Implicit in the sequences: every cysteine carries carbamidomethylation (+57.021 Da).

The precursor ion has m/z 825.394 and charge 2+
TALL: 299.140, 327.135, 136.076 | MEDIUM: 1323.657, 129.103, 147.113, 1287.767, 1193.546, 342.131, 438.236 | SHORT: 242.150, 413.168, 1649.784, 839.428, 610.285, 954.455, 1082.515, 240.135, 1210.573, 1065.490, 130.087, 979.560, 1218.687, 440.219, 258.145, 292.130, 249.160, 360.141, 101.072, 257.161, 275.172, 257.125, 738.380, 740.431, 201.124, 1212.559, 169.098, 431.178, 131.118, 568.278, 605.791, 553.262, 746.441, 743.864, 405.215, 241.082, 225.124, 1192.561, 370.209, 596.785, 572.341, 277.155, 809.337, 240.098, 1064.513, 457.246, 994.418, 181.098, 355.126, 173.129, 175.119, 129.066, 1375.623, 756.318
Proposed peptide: YYIQQDTKGDYQK (confident)
PTMs: none
Elemental formula: C74H108N18O25
Cleavages seen: 12 of 12
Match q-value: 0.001
Source protein: Annexin A2 (Anxa2, P07356)
Organism: Mus musculus
Peaks accounted for: 101.072 = imm. Q; 129.103 = y1-H2O; 130.087 = y1-NH3; 136.076 = imm. Y; 147.113 = y1; 242.150 = int(IQ); 249.160 = int(YI-CO); 257.125 = int(QQ); 257.161 = y2-H2O; 258.145 = y2-NH3; 275.172 = y2; 277.155 = int(YI); 292.130 = int(YQ); 299.140 = a2; 327.135 = b2; 370.209 = int(IQQ); 405.215 = int(YIQ); 438.236 = y3; 440.219 = b3; 553.262 = y4; 568.278 = b4; 596.785 = y10-H2O^2; 605.791 = y10^2; 610.285 = y5; 738.380 = y6; 743.864 = y12^2; 839.428 = y7; 954.455 = y8; 1064.513 = y9-H2O; 1065.490 = y9-NH3; 1082.515 = y9; 1192.561 = y10-H2O; 1193.546 = y10-NH3; 1210.573 = y10; 1212.559 = b10; 1323.657 = y11; 1375.623 = b11; 1649.784 = precursor

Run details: Species sampled: Mus musculus. Proteins were digested with trypsin. Analysis was carried out on Q Exactive HF. These are deconvoluted peaks, so an ion of higher charge, the precursor included, can appear at its 1+ m/z.